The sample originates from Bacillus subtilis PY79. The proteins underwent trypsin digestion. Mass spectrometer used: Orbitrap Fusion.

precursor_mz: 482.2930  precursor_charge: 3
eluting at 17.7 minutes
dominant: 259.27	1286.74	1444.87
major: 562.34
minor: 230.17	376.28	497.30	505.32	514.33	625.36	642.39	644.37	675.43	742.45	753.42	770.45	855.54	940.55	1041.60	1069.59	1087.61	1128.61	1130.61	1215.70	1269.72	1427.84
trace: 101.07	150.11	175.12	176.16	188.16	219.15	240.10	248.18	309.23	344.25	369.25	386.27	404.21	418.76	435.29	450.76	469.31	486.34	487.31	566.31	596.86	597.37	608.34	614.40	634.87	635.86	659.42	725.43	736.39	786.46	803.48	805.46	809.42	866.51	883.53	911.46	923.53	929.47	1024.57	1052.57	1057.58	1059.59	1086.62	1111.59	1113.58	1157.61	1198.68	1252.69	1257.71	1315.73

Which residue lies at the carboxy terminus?
Lysine, K.

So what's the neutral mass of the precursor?
First m/z − 1.00728, then × 3: 1443.857 Da.

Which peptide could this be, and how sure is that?
[TMT6plex]-RQQQLGEK[TMT6plex], high

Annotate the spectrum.
prec 1444.87, y3 562.34, a4 742.45, b3-NH3 625.36, b4 770.45, a5 855.54, y1 376.28, tag ion 230.17, y4 675.43, b4-NH3 753.42, b2-NH3 497.30, b7 1069.59, b2 514.33, b3 642.39, y7-H2O 1041.60, y2 505.32, b6 940.55, b1 386.27, a3 614.40, b5 883.53, a2 486.34, y5-NH3 786.46, Imm-Q 101.07, y2-H2O 487.31, y5 803.48, b5-NH3 866.51, b7-NH3 1052.57, b6-NH3 923.53

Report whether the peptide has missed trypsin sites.
Missed cleavage count: 1; located after R1.

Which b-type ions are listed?
b1, b2, b3, b4, b5, b6 and b7.

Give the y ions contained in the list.
y1, y2, y3, y4 and y5.

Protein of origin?
Cytidylate kinase (cmk, P38493), residues 115 to 122.